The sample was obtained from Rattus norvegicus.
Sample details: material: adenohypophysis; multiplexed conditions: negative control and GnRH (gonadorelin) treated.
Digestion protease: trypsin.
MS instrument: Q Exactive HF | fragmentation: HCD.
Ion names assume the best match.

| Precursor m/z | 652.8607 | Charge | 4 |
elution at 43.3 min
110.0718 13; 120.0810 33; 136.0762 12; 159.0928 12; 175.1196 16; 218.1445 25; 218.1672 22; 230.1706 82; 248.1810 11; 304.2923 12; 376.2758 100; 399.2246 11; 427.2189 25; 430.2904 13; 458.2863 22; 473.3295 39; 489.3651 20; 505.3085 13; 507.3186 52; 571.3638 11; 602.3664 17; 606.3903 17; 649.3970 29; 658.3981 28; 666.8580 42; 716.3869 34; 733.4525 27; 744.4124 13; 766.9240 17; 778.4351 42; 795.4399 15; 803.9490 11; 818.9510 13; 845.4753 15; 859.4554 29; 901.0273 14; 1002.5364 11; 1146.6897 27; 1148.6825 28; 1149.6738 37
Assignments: 230.1706 (intact tag) | 376.2758 (y1) | 507.3186 (y2) | 606.3903 (y3) | 666.8580 (b8++) | 716.3869 (b9++) | 766.9240 (b10++) | 778.4351 (y5) | 795.4399 (b11++) | 859.4554 (b12++) | 1002.5364 (y7-NH3)
Best hit: [+229.1629]-EDK[+229.1629]DGSLEVTGQLGDVMK[+229.1629] [very strong]
PTMs: a TMT 6/10/11-plex tag on the N-terminus, a TMT 6/10/11-plex tag on K3 and a TMT 6/10/11-plex tag on K18
Molecular formula: C103[13C]12H193N24[15N]3O38S
Theoretical neutral mass: 2607.4034 Da
Precursor mass error: +3.9 ppm
Share of listed intensity explained: 44%
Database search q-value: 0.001